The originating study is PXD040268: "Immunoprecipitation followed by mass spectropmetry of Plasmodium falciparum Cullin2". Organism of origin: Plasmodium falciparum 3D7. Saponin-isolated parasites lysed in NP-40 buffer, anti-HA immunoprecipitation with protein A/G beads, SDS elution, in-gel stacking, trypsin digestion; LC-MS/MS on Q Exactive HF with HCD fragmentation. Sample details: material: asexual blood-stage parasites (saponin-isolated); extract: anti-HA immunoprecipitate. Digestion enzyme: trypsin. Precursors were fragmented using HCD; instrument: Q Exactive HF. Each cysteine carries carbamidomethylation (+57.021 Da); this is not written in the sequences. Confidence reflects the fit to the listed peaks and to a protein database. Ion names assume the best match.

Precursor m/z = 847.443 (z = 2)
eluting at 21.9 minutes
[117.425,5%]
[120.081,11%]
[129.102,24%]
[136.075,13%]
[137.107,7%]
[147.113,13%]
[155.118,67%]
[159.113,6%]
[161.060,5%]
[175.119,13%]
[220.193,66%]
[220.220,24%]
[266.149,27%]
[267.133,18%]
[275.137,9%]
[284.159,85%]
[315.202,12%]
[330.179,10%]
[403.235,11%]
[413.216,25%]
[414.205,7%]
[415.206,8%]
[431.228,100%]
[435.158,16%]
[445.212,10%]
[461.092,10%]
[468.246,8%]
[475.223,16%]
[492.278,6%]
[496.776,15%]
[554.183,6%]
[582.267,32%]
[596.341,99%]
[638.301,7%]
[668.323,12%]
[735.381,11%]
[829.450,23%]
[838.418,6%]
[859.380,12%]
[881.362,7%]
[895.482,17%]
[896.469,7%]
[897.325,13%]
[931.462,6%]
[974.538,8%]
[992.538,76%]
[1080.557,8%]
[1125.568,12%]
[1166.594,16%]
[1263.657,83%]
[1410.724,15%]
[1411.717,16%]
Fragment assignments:
120.081: immonium F
129.102: y1-H2O
147.113: y1
266.149: b2-H2O
267.133: b2-NH3
284.159: b2
315.202: y3
403.235: a3
413.216: b3-H2O
414.205: b3-NH3
431.228: b3
496.776: y10++
596.341: y6
895.482: y9
974.538: y10-H2O
992.538: y10
1166.594: y12
1263.657: y13
1410.724: y14
1411.717: y14 isotope
Sequence: (+26.02)-EKFPSSPPTTPPSPAK (prob. 0.85)
Share of listed intensity explained: 59%; Bonds covered: 8 of 15; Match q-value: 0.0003; Precursor neutral mass: 1692.871 Da; Residues whose order the peaks leave open: E1-K2, P8-T10, P11-S13, P14-A15